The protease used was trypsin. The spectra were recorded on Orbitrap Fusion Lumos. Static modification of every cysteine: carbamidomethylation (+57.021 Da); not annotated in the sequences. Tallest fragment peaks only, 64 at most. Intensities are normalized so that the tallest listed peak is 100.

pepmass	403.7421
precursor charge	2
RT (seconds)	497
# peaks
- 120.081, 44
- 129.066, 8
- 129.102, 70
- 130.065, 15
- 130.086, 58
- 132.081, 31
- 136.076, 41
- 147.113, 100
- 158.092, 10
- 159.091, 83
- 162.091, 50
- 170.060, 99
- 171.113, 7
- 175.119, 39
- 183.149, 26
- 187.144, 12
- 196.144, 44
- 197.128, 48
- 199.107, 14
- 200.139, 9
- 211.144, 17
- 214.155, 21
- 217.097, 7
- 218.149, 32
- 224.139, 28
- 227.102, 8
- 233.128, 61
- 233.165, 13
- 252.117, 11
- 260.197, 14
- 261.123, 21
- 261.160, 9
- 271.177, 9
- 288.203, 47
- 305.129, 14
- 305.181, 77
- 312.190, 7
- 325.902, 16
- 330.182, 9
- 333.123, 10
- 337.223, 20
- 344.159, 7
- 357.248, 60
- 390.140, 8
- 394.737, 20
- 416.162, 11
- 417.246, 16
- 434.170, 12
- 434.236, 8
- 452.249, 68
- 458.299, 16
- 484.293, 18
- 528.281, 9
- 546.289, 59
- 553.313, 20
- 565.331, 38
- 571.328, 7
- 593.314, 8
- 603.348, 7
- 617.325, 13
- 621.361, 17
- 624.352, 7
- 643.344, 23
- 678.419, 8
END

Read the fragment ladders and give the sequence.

The precursor ion (m/z 403.7421, charge 2+) has a neutral mass of 805.470 Da.

y ladder as read from the C-terminus, with water plus a proton (19.018) as the base:
y1 147.113: +128.095 = K
y2 218.149: +71.036 = A
y3 305.181: +87.032 = S
y4 452.249: +147.068 = F
y5 565.331: +113.082 = L/I
y6 678.419: +113.088 = L/I
From the last y ion to the whole peptide (MH+): 128.06 = Q

It matches QLLFSAK, which is 805.470 Da by calculation. The ladders do not distinguish L from I.

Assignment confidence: 99%
Ions assigned: 120.08: F immonium, 129.10: y1-H2O, 130.09: y1-NH3, 147.11: y1, 200.14: y2-H2O, 214.16: a2, 218.15: y2, 224.14: b2-H2O, 305.18: y3, 337.22: b3-H2O, 394.74: prec-H2O++, 434.24: y4-H2O, 452.25: y4, 484.29: b4-H2O, 565.33: y5, 571.33: b5-H2O, 643.34: b6-NH3, 678.42: y6